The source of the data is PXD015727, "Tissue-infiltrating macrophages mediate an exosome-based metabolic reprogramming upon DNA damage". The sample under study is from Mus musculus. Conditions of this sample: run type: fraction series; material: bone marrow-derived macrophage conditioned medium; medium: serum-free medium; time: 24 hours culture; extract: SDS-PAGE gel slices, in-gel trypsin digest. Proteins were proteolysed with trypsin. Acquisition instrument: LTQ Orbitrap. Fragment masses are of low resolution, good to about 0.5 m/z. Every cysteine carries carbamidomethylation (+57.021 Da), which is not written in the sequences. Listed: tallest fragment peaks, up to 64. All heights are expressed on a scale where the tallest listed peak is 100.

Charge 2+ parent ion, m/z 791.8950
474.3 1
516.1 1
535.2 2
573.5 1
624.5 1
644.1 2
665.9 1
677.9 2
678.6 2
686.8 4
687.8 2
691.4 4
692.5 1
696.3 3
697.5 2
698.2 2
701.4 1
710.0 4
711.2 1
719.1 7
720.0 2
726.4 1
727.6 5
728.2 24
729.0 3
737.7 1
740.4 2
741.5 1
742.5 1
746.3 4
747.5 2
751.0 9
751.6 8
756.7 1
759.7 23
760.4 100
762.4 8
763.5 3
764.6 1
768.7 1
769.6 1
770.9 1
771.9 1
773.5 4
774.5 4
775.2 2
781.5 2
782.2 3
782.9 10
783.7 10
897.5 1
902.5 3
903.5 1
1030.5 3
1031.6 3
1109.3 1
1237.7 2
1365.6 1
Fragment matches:
ion	m/z
y8	902.5
y9	1030.5
b6-NH3	751.0
precursor-H2O++	782.9
y8 isotope	903.5
y9 isotope	1031.6
Best match: [+42.0106]-M[+15.9949]TM[+15.9949]DKSELVQKAK (0.99)
PTMs: acetylation on the N-terminus, oxidation on M1 and oxidation on M3
Molecular formula: C65H115N17O24S2
Error: +0.8 ppm
Share of listed intensity explained: 10%
Backbone bonds with an ion: 2 of 12
Order not fixed by the main ion series: M1-D4, S6-K13